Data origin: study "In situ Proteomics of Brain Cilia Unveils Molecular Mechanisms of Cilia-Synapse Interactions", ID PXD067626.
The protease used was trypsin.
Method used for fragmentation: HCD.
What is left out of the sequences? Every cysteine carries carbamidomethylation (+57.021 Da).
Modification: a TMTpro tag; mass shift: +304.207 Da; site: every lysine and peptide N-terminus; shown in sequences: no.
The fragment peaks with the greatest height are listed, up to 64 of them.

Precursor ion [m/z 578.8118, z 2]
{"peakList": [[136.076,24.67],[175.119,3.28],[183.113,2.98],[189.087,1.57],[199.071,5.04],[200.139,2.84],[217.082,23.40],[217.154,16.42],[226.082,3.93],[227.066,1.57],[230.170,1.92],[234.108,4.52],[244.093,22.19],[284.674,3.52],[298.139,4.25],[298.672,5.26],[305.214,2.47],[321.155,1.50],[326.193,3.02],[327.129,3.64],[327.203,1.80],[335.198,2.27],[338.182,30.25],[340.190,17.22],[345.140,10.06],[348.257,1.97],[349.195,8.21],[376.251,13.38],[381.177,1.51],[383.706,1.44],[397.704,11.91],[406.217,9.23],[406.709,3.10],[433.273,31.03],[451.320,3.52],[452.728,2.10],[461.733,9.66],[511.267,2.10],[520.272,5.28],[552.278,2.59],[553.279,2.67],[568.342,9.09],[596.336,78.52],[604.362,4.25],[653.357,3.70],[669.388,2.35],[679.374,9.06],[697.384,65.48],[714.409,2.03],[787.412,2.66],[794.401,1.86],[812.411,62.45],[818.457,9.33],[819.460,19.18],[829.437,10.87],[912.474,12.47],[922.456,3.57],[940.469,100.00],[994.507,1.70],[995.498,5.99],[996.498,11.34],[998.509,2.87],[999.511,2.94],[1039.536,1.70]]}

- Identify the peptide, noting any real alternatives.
  AGYTDQVV [confident, 99%]

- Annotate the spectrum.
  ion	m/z
imm. Y	136.076
internal TD-CO	189.087
internal TD-H2O	199.071
internal TD	217.082
y2	217.154
internal DQ	244.093
cleaved tag	305.214
internal TDQ-H2O	327.129
y3-H2O	327.203
internal TDQ	345.140
a1	348.257
b1	376.251
b2	433.273
a3	568.342
b3	596.336
a4	669.388
b4-H2O	679.374
b4	697.384
b5-H2O	794.401
b5	812.411
a6	912.474
b6-H2O	922.456
b6	940.469
b7	1039.536

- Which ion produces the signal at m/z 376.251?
  At m/z 376.251: b1, corresponding to the first residue (A), charge 1+.